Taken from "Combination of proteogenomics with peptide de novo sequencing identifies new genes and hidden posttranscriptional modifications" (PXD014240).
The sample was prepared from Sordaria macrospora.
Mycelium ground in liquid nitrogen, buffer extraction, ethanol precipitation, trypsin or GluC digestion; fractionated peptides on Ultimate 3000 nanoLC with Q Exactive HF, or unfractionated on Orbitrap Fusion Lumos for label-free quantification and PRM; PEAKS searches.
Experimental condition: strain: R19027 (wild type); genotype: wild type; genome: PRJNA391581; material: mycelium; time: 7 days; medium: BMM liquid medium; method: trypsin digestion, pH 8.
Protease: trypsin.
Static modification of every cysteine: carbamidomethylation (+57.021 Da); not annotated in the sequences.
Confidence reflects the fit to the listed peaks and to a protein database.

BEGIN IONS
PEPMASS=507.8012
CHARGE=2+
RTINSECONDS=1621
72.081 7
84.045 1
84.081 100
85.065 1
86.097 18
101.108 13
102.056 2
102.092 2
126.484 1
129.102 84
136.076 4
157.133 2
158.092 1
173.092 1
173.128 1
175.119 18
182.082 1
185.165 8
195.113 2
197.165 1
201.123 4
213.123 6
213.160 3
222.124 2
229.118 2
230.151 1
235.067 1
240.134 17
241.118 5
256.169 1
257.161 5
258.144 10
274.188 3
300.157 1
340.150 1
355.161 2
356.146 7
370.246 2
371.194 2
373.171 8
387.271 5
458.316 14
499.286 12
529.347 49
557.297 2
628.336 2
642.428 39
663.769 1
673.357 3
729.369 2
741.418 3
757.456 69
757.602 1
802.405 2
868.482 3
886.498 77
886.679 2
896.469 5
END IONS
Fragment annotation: 175.119 is y1 +R, 387.271 is y3 +VI, 642.428 is y6 +AAL, 757.456 is y7 +D, 886.498 is y8 +E, 258.144 is b2 +KE, 373.171 is b3 +D, 628.336 is b6 +AAL, 158.092 is y1-NH3, 370.246 is y3-NH3, 868.482 is y8-H2O, 240.134 is b2-H2O, 241.118 is b2-NH3, 355.161 is b3-H2O, 356.146 is b3-NH3, 101.108 is a1, 230.151 is a2, 499.286 is prec-NH3++, 185.165 is internal-LV-CO, 213.160 is internal-LV, 371.194 is internal-DAAL, 72.081 is imm. V, 84.045 is imm. E-H2O, 84.081 is imm. K-NH3, 86.097 is imm. L/I, 102.056 is imm. E
Peptide call: KEDAALVIR
ID confidence: 0.75
Other contenders: KEDAALIVR 0.20
The order of two neighbouring residues is in doubt.
Neutral mass: 1013.588 Da